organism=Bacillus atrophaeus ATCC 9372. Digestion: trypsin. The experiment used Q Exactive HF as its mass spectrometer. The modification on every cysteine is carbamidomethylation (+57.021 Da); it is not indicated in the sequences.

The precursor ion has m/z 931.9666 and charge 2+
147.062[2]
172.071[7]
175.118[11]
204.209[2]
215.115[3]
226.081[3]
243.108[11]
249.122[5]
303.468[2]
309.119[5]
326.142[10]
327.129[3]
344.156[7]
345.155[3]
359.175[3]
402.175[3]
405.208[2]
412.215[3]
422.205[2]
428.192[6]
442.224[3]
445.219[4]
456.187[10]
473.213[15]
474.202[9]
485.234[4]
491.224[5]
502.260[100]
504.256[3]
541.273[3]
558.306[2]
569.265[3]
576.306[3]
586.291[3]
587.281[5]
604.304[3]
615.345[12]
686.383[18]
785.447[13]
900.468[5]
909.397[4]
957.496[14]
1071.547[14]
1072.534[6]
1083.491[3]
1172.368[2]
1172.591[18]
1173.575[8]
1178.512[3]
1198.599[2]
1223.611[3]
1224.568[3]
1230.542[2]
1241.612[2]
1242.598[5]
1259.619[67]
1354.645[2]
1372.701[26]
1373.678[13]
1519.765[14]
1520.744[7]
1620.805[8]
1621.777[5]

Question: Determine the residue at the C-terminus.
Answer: That is arginine (R).

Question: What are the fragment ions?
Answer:
172.071  b2
175.118  y1
215.115  a3
226.081  b3-NH3
243.108  b3
249.122  int. TF
326.142  b4-H2O
327.129  b4-NH3
344.156  b4
405.208  y3
473.213  b5-H2O
474.202  b5-NH3
485.234  y4-NH3
491.224  b5
502.260  y4
586.291  b6-H2O
587.281  b6-NH3
604.304  b6
615.345  y5
686.383  y6
785.447  y7
900.468  y8
957.496  y9
1071.547  y10
1172.591  y11
1241.612  y12-H2O
1242.598  y12-NH3
1259.619  y12
1372.701  y13
1519.765  y14
1620.805  y15

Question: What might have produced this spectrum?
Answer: NGATFISTNGDVAIPTER
Match confidence: 99%
Alternatives: none close